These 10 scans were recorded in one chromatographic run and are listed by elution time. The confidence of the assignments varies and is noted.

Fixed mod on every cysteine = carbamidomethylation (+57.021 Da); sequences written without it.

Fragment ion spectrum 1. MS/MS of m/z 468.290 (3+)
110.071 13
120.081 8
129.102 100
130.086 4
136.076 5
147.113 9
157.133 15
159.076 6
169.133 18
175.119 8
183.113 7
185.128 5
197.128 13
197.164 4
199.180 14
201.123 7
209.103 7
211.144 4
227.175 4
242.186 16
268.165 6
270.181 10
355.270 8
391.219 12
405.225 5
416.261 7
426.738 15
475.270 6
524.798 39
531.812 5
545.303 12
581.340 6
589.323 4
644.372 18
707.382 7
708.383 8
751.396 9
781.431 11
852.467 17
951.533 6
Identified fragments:
175.119 → y1 +R
475.270 → y7²⁺
524.798 → y8²⁺ +V
581.340 → y9²⁺ +I
242.186 → b2 +KL
355.270 → b3 +I
169.133 → b3-H2O²⁺
110.071 → Imm-H
120.081 → Imm-F
136.076 → Imm-Y
Top hit: KLIVLLHFTYR
Match confidence: uncertain
Other contenders: none

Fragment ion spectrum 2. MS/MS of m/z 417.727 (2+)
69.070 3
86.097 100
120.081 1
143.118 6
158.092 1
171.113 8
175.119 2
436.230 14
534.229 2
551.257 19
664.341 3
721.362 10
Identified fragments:
175.119 → y1 +R
551.257 → y5
664.341 → y6 +I
721.362 → y7 +G
171.113 → b2 +LG
158.092 → y1-NH3
534.229 → y5-NH3
143.118 → a2
86.097 → Imm-L/I
120.081 → Imm-F
Top hit: LGIGGDFR
Match confidence: probable
Other contenders: none
Residues the ladder does not order: G4-F7

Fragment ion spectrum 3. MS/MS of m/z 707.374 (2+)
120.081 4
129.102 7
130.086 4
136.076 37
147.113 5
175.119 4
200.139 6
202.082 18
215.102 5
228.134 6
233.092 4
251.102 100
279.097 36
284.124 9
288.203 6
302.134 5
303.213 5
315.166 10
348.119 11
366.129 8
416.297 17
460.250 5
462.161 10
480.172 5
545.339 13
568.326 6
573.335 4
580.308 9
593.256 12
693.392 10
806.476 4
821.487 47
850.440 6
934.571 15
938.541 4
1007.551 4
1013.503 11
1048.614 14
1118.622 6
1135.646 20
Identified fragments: -
Top hit: unassigned

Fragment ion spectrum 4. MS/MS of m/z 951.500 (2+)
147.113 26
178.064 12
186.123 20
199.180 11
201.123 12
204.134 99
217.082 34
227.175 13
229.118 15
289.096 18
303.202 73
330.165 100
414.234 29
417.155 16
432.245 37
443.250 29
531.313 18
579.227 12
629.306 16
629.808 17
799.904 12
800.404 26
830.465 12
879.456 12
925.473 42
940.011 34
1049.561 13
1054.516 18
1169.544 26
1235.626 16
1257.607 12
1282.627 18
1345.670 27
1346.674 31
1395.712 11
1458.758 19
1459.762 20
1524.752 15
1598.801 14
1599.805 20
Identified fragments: -
Top hit: unassigned
Some peaks fit a peptide that may have been co-isolated: CQQLNVDMNKVEIIDEPELENAPR (3+), giving b2 289.096, b3 417.155, y8 925.473, y9 1054.516, y10 1169.544, y11 1282.627, y12 1395.712, y13 1524.752

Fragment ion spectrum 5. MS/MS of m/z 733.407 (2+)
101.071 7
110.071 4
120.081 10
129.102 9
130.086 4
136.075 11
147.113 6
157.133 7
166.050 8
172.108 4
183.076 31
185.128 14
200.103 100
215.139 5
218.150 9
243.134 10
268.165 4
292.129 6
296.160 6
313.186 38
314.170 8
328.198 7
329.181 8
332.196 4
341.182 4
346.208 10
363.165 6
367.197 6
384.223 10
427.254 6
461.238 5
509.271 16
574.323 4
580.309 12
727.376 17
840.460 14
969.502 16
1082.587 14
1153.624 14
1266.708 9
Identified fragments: -
Top hit: no peptide assigned

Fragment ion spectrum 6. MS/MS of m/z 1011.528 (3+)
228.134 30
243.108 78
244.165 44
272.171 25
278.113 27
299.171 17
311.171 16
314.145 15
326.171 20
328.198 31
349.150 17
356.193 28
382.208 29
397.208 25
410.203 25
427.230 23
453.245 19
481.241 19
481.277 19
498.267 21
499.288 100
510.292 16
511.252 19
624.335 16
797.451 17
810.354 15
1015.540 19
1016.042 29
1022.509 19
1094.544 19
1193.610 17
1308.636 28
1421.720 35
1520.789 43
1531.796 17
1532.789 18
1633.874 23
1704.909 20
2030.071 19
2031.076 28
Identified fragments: -
Top hit: none found

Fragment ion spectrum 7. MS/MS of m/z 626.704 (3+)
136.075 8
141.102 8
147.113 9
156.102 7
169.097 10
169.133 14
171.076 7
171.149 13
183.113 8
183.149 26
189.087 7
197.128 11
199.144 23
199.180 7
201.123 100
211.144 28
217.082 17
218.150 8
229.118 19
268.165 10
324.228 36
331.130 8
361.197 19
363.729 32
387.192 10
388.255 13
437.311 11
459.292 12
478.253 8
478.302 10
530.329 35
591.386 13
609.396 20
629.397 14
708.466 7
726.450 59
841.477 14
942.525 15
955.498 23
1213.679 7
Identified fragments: -
Top hit: unknown

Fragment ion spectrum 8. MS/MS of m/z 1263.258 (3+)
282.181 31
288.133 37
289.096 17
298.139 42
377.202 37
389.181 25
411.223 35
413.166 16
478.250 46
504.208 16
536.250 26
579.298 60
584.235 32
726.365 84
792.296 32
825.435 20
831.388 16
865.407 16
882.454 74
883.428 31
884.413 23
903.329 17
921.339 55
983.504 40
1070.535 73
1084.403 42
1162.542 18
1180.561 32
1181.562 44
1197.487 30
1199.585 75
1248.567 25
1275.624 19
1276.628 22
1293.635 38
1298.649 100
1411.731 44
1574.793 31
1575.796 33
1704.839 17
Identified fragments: -
Top hit: no reliable match

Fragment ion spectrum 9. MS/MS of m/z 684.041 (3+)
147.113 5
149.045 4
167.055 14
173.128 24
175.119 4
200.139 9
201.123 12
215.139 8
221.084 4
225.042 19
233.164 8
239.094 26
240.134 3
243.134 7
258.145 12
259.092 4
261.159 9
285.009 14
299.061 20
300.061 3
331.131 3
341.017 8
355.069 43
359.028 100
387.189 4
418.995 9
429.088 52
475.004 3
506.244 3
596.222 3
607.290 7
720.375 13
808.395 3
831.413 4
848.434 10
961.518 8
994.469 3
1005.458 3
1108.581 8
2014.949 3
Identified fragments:
147.113 → y1 +K
506.244 → y4 +TEE
607.290 → y5 +T
720.375 → y6 +L
848.434 → y7 +Q
961.518 → y8 +L
1108.581 → y9 +F
201.123 → b2 +SL
258.145 → b3 +G
387.189 → y3-H2O
831.413 → y7-NH3
240.134 → b3-H2O
173.128 → a2
Top hit: SLGLSLEEIFLQLTTEEK
Match confidence: probable
Other contenders: none
Residues the ladder does not order: S1-L2, L4-I9, T15-E17

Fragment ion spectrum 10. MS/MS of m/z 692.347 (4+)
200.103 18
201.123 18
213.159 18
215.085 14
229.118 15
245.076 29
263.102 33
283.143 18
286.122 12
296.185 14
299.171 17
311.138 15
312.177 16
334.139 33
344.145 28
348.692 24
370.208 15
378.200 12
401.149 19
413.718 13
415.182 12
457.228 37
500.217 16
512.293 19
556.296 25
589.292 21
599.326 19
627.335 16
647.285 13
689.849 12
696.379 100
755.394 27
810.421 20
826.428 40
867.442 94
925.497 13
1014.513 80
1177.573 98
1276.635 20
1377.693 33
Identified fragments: -
Top hit: unidentified

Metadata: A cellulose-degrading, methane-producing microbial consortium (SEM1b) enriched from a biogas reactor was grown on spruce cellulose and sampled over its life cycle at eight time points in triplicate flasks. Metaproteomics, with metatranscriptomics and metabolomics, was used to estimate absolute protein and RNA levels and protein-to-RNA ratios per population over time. Recorded for this sample: organism: SEM1b microbial consortium (Ruminiclostridium thermocellum, Coprothermobacter proteolyticus, Methanothermobacter thermautotrophicus and others); material: cells from culture; medium: spruce cellulose medium; time: 13 h. Protease: trypsin. Fragment spectra were generated by HCD and measured on Q Exactive.